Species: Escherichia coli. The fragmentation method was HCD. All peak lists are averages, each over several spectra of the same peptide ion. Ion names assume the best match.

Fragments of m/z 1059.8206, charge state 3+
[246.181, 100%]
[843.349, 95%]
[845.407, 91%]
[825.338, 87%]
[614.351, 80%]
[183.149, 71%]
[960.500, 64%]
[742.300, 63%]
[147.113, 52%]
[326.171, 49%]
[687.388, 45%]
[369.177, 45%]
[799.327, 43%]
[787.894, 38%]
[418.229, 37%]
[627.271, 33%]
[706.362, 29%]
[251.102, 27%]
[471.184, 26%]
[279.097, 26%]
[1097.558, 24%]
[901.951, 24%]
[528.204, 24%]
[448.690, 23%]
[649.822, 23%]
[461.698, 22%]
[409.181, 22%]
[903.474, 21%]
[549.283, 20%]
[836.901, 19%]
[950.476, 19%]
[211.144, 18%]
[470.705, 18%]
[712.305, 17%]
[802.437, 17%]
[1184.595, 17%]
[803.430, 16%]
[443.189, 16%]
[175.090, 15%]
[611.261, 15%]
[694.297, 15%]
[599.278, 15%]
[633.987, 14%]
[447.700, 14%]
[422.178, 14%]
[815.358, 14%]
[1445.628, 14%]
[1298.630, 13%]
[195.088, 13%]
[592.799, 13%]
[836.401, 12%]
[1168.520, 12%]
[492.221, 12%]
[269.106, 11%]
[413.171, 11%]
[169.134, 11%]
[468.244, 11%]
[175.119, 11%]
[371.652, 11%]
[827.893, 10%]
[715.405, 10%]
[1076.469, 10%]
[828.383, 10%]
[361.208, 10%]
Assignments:
mz,ion
147.113,y(1)
183.149,internal PI-CO
195.088,internal HG
211.144,internal PI
246.181,y(2)
251.102,internal DY-CO
269.106,internal MH
279.097,internal DY
326.171,internal PID
361.208,y(3)
369.177,internal PVGD
409.181,internal HGVD
418.229,y(4)
468.244,internal PVGDV
549.283,y(11)(2+)
592.799,y(12)(2+)
614.351,y(6)
649.822,y(13)(2+)
706.362,y(14)(2+)
715.405,y(7)
787.894,y(15)(2+)
802.437,y(8)
803.430,y(8) isotope
836.401,y(16)-H2O(2+)
836.901,y(16)-NH3(2+)
845.407,y(16)(2+)
901.951,y(17)(2+)
903.474,y(9)
950.476,y(18)(2+)
960.500,y(10)
1097.558,y(11)
1184.595,y(12)
1298.630,y(13)
Top candidate: C[Carbamidomethyl]MKM[Oxidation]AMHGVDTPIDYLNSHGTSTPVGDVK 35%; C[Carbamidomethyl]MKMAM[Oxidation]HGVDTPIDYLNSHGTSTPVGDVK 35%; C[Carbamidomethyl]M[Oxidation]KMAMHGVDTPIDYLNSHGTSTPVGDVK 25%
Same sequence; the site is what is uncertain.
Protein match: 3-oxoacyl-[acyl-carrier-protein] synthase 1 (fabB, P0A953) | Residues: 280-308 | Species: Escherichia coli